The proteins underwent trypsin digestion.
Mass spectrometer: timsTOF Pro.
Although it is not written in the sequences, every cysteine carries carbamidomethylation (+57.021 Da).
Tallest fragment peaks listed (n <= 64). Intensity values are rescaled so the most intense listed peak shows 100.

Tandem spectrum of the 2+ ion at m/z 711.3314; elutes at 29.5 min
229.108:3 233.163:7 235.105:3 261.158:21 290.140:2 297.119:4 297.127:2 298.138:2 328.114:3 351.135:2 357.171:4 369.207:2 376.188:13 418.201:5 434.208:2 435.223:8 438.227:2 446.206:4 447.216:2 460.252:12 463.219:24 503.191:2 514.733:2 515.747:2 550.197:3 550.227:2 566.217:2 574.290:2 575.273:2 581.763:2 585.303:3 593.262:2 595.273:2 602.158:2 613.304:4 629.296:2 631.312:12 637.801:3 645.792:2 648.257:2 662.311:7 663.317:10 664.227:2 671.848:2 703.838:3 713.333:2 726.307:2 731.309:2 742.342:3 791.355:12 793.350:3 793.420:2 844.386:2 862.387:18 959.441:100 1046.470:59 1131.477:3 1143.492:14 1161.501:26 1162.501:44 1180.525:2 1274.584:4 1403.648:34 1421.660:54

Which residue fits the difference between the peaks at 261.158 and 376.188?
Observed 115.030, residue mass 115.027, matched to aspartate (D).

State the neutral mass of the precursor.
It comes to 1420.648 Da, via (m/z − 1.00728) × 2.

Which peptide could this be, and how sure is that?
FLDSPAESDGLDR (99%)

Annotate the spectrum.
a2 at 233.163; b2 at 261.158; internal PAE at 298.138; b3 at 376.188; a4 at 435.223; y4 at 460.252; b4 at 463.219; y10-H2O++ at 514.733; y5 at 575.273; b6-H2O at 613.304; b6 at 631.312; y12++ at 637.801; y6 at 662.311; b7-H2O at 742.342; y7 at 791.355; y8-H2O at 844.386; y8 at 862.387; y9 at 959.441; y10 at 1046.470; y11-H2O at 1143.492; y11 at 1161.501; y12 at 1274.584; precursor at 1421.660

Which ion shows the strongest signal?
The peak at m/z 959.441 is y9: the last 9 residues (PAESDGLDR), charge 1+.

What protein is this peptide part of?
Metallo-beta-lactamase protein (CCNA_00854, A0A0H3C7Z2), residues 317 to 329.

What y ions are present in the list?
y4, y5, y6, y7, y8, y9, y10, y11 and y12.